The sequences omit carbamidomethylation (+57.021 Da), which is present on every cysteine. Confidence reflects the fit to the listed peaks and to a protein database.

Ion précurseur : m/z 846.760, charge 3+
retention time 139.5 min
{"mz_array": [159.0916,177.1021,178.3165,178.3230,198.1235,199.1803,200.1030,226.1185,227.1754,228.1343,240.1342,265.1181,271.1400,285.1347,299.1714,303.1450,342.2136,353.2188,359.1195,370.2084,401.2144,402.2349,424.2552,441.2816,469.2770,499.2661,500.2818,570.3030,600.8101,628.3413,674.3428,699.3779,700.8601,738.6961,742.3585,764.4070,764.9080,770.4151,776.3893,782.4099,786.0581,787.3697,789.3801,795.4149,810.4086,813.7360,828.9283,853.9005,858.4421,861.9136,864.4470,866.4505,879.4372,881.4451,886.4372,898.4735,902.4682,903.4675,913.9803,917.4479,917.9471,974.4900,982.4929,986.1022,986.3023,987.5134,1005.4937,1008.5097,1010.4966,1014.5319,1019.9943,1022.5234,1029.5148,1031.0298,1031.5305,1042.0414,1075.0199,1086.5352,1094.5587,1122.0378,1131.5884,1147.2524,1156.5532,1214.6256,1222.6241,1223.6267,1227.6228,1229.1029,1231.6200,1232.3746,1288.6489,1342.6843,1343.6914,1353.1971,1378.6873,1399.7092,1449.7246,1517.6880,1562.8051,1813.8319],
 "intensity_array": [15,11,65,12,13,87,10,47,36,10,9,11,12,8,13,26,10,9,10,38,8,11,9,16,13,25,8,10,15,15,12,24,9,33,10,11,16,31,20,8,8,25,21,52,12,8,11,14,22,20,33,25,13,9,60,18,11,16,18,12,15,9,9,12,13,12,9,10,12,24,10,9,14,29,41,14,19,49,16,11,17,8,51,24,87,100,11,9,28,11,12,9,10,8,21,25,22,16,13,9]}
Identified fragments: [(303.15, "y2"), (499.27, "y4"), (570.30, "y5"), (795.41, "y7"), (866.45, "y8"), (1094.56, "y10"), (1231.62, "y11"), (1378.69, "y12"), (1449.72, "y13"), (1562.81, "y14"), (1010.50, "y18^2+"), (1075.02, "y19^2+"), (1156.55, "y20^2+"), (227.18, "b2"), (285.13, "y2-H2O"), (199.18, "a2"), (359.12, "int. DDQ")]
Likeliest peptide: IIYEDDQVLAFHDIAPQAPVHF, very high, 99%
Molecular formula: C119H172N28O34
Theoretical neutral mass: 2537.2591 Da
Matched intensity: 23%
Bonds covered: 13 of 21
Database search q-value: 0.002
Peptide ends: one end was not made by the enzyme
Stretches of unproven order: D5-V8, D13-I14, P16-Q17, P19-V20, H21-F22

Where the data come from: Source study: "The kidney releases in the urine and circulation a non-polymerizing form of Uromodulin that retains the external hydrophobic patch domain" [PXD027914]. Recorded for this sample: organism: Homo sapiens; method: Orbitrap Fusion Lumos, trypsin digest, EThcD. The digestion used trypsin. The fragments were produced by HCD.